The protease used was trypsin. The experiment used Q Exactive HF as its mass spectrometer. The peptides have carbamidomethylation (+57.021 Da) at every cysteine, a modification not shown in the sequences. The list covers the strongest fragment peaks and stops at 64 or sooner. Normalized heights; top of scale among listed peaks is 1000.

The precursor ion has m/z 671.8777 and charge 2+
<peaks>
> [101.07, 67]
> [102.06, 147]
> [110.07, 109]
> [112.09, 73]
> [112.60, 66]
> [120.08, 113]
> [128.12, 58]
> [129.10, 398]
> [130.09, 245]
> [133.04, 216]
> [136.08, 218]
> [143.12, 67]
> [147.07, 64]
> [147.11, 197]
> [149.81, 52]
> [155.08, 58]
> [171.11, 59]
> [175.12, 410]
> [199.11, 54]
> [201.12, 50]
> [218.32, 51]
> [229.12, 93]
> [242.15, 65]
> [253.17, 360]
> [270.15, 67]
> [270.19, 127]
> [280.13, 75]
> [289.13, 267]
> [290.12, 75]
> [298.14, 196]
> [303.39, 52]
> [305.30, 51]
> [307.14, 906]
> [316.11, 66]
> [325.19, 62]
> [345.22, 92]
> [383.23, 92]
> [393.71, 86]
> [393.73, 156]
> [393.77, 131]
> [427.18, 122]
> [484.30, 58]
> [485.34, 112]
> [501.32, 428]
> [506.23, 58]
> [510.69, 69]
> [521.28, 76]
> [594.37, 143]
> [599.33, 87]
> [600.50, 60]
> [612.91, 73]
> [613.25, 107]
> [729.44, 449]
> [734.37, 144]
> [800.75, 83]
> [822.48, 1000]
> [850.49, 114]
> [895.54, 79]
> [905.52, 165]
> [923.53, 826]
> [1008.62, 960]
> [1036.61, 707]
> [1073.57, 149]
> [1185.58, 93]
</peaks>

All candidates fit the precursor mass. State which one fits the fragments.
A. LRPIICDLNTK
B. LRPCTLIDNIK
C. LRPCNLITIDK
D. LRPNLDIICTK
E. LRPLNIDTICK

E, LRPLNIDTICK. For the b and y ions, the match counts are 3 for A, 3 for B, 3 for C, 6 for D and 9 for E.

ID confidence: near certain
Annotated peaks: y1 = 147.11 | y2 = 307.14 | y4 = 521.28 | y9 = 1073.57 | b2 = 270.19 | b5 = 594.37 | b7 = 822.48 | b8 = 923.53 | b9 = 1036.61 | y1-H2O = 129.10 | y1-NH3 = 130.09 | y2-H2O = 289.13 | y2-NH3 = 290.12 | b2-NH3 = 253.17 | b6-H2O++ = 345.22 | b8-H2O = 905.52 | a8 = 895.54 | a9 = 1008.62 | internal-ID-CO = 201.12 | internal-ID = 229.12 | internal-PLN = 325.19 | immonium R-NH3 = 112.09 | immonium C(cam) = 133.04